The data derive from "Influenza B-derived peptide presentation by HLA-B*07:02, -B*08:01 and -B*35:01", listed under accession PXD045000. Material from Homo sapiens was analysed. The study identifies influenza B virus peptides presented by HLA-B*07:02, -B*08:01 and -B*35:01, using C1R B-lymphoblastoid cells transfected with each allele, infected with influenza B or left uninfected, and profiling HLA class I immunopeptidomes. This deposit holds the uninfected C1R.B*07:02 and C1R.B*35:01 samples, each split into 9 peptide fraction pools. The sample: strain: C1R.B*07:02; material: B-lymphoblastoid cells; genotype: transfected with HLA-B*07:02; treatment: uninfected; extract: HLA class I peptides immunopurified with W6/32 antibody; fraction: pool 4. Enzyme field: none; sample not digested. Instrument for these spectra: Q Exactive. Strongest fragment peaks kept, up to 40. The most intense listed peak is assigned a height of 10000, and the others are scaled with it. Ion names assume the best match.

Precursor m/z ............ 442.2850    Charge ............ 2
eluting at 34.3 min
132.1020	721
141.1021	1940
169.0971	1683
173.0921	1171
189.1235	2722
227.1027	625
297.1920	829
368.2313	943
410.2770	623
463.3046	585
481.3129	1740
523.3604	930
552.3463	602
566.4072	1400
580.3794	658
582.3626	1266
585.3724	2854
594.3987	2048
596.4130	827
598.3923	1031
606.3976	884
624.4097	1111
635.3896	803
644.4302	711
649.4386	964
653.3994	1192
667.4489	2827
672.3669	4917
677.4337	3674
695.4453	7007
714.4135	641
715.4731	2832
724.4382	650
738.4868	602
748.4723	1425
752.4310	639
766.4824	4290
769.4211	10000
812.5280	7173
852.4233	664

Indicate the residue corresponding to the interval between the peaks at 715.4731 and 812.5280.
The residue mass of proline (P) is 97.0528, which matches the gap of 97.0549.

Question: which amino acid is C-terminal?
Valine (V).

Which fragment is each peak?
mz,ion
141.1021,a2
169.0971,b2
173.0921,TA internal
189.1235,y2
297.1920,PAK internal
368.2313,b4
410.2770,PAKI internal
463.3046,b5-H2O
481.3129,b5
523.3604,PAKII internal
594.3987,b6
624.4097,PAKIIT internal
644.4302,y6
667.4489,a7
677.4337,b7-H2O
695.4453,b7
715.4731,y7
738.4868,a8
748.4723,b8-H2O
766.4824,b8
812.5280,y8

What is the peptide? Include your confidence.
APAKIITAV
Posterior probability: 99%
Not ruled out: -